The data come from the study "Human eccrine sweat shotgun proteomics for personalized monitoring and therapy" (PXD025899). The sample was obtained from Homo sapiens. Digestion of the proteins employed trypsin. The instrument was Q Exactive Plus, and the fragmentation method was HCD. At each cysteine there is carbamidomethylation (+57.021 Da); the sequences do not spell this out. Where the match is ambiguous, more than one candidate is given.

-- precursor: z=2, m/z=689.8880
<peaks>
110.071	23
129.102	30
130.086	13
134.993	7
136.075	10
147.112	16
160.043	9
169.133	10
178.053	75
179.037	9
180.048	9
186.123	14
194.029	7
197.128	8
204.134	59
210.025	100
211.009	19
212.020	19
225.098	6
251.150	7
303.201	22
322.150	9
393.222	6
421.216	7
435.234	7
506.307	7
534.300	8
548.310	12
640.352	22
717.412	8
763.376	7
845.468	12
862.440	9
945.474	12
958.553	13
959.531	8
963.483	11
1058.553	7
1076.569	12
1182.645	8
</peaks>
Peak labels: y1 +K (147.112); y2 +G (204.134); y3 +V (303.201); y7 (717.412); y8 +Q (845.468); y9 +L (958.553); y10++ +H (548.310); y11 +S (1182.645); y12++ +P (640.352); b2 +VP (197.128); b4 +SH (421.216); b5 +L (534.300); b8 +QAE (862.440); b9 +T (963.483); b10 +L (1076.569); y1-H2O (129.102); y1-NH3 (130.086); y2-H2O (186.123); b9-H2O (945.474); b10-H2O (1058.553); a2 (169.133); a4 (393.222); a5 (506.307); internal-SH (225.098); internal-HL (251.150); internal-PSH (322.150); internal-PSHL (435.234); Imm-H (110.071)
Putative peptide: VPSHLQAETLVGK [confident]
Mods: none
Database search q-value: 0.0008
Source protein: Desmocollin-1 (DSC1, Q08554)